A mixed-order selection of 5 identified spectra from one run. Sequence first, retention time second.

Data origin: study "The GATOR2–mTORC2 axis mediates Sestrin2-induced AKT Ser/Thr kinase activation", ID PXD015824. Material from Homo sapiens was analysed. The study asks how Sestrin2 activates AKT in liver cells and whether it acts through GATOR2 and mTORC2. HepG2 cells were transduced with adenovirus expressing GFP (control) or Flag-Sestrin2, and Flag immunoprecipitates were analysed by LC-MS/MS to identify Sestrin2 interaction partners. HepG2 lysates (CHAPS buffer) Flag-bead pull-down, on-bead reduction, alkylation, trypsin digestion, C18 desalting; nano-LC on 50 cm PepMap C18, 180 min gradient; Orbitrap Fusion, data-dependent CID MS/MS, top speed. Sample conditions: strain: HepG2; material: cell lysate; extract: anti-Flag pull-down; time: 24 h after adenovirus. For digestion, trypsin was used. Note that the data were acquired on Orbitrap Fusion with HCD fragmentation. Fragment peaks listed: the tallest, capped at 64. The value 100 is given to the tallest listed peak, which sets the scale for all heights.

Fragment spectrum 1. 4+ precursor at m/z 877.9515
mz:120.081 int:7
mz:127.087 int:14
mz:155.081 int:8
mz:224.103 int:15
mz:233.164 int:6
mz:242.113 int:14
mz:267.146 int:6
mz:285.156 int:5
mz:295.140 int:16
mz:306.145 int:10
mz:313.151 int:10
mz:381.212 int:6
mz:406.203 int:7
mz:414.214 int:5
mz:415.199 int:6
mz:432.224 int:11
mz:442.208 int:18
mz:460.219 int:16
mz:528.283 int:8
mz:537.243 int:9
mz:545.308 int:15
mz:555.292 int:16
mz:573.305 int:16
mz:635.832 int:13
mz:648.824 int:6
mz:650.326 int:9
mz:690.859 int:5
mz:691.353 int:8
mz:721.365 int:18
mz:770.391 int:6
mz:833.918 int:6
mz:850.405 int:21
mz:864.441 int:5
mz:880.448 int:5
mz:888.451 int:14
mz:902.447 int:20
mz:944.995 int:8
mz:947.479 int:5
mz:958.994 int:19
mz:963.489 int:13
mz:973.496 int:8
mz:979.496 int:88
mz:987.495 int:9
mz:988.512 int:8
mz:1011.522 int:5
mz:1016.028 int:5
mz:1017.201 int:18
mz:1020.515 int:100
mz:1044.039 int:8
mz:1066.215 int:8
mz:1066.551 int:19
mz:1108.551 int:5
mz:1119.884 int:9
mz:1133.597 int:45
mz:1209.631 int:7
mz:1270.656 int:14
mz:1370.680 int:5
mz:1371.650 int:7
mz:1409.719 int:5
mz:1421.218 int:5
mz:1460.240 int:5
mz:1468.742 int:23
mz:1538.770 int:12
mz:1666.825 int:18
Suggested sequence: GPSAFIPVEEVLREGAESLEQHLGLEALMSSGR
Chance of being right: 99%
Could also be: n/a
Fragment ions: 406.20 [y4]; 537.24 [y5]; 650.33 [y6]; 721.37 [y7]; 850.41 [y8]; 963.49 [y9]; 1020.52 [y10]; 1133.60 [y11]; 1270.66 [y12]; 635.83 [y12++]; 864.44 [y16++]; 1370.68 [y25++]; 1468.74 [y27++]; 979.50 [y27+++]; 1017.20 [y28+++]; 1066.22 [y29+++]; 155.08 [b2]; 242.11 [b3]; 313.15 [b4]; 460.22 [b5]; 573.31 [b6]; 690.86 [y13-H2O++]; 691.35 [y13-NH3++]; 1460.24 [y27-NH3++]; 224.10 [b3-H2O]; 295.14 [b4-H2O]; 442.21 [b5-H2O]; 555.29 [b6-H2O]; 880.45 [b9-H2O]; 1421.22 [b27-H2O++]; 127.09 [a2]; 285.16 [a4]; 432.22 [a5]; 545.31 [a6]; 306.15 [int(SAF)]; 120.08 [imm(F)]; 1066.55 [y29+++ M+1]
Elution time: 133.4 minutes

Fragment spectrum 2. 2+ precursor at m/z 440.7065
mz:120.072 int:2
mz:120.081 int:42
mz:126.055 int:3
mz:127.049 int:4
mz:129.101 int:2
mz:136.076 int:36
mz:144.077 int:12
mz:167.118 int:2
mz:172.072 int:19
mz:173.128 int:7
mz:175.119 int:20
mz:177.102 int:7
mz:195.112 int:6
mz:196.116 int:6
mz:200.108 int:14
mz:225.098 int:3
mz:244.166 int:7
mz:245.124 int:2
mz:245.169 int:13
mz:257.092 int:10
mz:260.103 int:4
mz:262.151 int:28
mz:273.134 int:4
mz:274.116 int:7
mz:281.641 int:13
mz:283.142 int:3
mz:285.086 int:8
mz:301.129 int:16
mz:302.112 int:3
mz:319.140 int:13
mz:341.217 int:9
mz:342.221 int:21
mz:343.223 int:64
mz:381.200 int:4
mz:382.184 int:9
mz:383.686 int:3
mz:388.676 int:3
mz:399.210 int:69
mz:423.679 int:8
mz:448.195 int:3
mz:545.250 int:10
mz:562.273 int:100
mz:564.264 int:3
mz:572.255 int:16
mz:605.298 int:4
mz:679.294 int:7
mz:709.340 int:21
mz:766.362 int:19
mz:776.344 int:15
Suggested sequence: NGFYHSR
Chance of being right: 99%
Could also be: n/a
Fragment ions: 175.12 [y1]; 262.15 [y2]; 399.21 [y3]; 562.27 [y4]; 281.64 [y4++]; 709.34 [y5]; 766.36 [y6]; 383.69 [y6++]; 172.07 [b2]; 319.14 [b3]; 245.12 [y2-NH3]; 381.20 [y3-H2O]; 382.18 [y3-NH3]; 545.25 [y4-NH3]; 301.13 [b3-H2O]; 302.11 [b3-NH3]; 144.08 [a2]; 225.10 [int(HS)]; 448.20 [int(FYH)]; 120.08 [imm(F)]; 136.08 [imm(Y)]
Elution time: 30.6 minutes

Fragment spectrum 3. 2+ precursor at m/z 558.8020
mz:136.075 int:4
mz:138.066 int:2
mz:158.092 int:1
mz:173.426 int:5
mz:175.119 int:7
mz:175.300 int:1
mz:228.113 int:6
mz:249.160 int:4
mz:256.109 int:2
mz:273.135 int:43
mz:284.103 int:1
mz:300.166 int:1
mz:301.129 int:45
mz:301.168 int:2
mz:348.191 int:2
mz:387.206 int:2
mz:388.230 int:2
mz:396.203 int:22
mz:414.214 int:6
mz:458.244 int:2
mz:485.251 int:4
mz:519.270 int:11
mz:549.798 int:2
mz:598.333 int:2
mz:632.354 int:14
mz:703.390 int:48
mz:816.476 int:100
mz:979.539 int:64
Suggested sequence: HYIAIMAAAR
Chance of being right: 99%
Could also be: n/a
Fragment ions: 175.12 [y1]; 388.23 [y4]; 519.27 [y5]; 632.35 [y6]; 703.39 [y7]; 816.48 [y8]; 979.54 [y9]; 301.13 [b2]; 414.21 [b3]; 485.25 [b4]; 598.33 [b5]; 158.09 [y1-NH3]; 300.17 [y3-NH3]; 396.20 [b3-H2O]; 273.14 [a2]; 549.80 [precursor-H2O++]; 348.19 [int(YIA)]; 387.21 [int(AIMA)]; 136.08 [imm(Y)]
Elution time: 123.5 minutes

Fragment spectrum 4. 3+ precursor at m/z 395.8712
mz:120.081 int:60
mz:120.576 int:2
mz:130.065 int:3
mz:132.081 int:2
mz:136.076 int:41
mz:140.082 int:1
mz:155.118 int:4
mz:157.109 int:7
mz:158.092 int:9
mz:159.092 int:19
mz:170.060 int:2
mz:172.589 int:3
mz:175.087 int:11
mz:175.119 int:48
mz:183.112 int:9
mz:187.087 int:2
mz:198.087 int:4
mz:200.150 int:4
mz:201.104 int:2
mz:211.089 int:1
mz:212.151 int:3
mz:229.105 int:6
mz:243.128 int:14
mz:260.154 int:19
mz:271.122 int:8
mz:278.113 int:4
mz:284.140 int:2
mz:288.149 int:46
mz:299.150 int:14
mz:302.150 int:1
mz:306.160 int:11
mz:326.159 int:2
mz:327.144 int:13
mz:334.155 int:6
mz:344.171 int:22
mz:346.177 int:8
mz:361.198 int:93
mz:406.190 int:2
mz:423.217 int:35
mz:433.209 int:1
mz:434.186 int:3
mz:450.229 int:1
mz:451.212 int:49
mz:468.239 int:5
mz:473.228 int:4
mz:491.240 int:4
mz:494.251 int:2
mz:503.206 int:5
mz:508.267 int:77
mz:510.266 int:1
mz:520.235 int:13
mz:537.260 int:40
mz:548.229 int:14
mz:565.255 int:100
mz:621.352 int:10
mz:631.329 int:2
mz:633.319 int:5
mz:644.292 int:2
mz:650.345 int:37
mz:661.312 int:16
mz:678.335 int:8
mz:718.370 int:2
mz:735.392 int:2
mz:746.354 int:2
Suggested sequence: RMYNLFWR
Chance of being right: 99%
Could also be: n/a
Fragment ions: 175.12 [y1]; 361.20 [y2]; 508.27 [y3]; 621.35 [y4]; 735.39 [y5]; 288.15 [b2]; 451.21 [b3]; 565.26 [b4]; 678.34 [b5]; 157.11 [y1-H2O]; 158.09 [y1-NH3]; 344.17 [y2-NH3]; 172.59 [y2-NH3++]; 491.24 [y3-NH3]; 718.37 [y5-NH3]; 271.12 [b2-NH3]; 434.19 [b3-NH3]; 548.23 [b4-NH3]; 661.31 [b5-NH3]; 260.15 [a2]; 423.22 [a3]; 537.26 [a4]; 650.35 [a5]; 278.11 [int(YN)]; 306.16 [int(FW-CO)]; 334.16 [int(FW)]; 120.08 [imm(F)]; 136.08 [imm(Y)]; 159.09 [imm(W)]
Elution time: 80.8 minutes

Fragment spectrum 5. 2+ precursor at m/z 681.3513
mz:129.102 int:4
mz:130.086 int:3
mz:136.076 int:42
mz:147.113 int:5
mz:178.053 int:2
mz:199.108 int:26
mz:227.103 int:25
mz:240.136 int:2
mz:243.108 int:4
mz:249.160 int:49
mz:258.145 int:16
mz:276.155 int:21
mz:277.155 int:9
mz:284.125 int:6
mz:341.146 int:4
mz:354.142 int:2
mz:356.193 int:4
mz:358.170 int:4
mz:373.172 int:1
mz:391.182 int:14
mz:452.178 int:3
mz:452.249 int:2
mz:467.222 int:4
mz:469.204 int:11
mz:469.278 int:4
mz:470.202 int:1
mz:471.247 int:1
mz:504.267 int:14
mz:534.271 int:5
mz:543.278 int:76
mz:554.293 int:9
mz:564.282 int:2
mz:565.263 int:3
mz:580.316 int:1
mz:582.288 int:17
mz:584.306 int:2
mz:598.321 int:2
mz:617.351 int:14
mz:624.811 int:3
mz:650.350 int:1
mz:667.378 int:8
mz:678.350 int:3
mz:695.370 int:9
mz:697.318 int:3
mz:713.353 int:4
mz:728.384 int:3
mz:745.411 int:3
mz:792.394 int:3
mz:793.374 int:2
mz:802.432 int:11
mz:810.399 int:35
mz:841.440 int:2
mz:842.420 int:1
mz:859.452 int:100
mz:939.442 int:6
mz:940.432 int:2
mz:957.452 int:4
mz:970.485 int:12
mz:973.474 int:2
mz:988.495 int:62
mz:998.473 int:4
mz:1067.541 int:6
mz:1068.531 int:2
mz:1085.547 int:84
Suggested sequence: LYPEGGQLLDEK
Chance of being right: 99%
Could also be: n/a
Fragment ions: 147.11 [y1]; 276.16 [y2]; 391.18 [y3]; 504.27 [y4]; 617.35 [y5]; 745.41 [y6]; 802.43 [y7]; 859.45 [y8]; 988.50 [y9]; 1085.55 [y10]; 543.28 [y10++]; 624.81 [y11++]; 277.16 [b2]; 129.10 [y1-H2O]; 130.09 [y1-NH3]; 258.15 [y2-H2O]; 373.17 [y3-H2O]; 728.38 [y6-NH3]; 841.44 [y8-H2O]; 842.42 [y8-NH3]; 970.49 [y9-H2O]; 1067.54 [y10-H2O]; 534.27 [y10-H2O++]; 356.19 [b3-H2O]; 1068.53 [b10-H2O]; 249.16 [a2]; 199.11 [int(PE-CO)]; 227.10 [int(PE)]; 243.11 [int(GGQ)]; 284.13 [int(PEG)]; 341.15 [int(PEGG)]; 469.20 [int(PEGGQ)]; 471.25 [int(LLDE)]; 582.29 [int(PEGGQL)]; 136.08 [imm(Y)]
Elution time: 76.6 minutes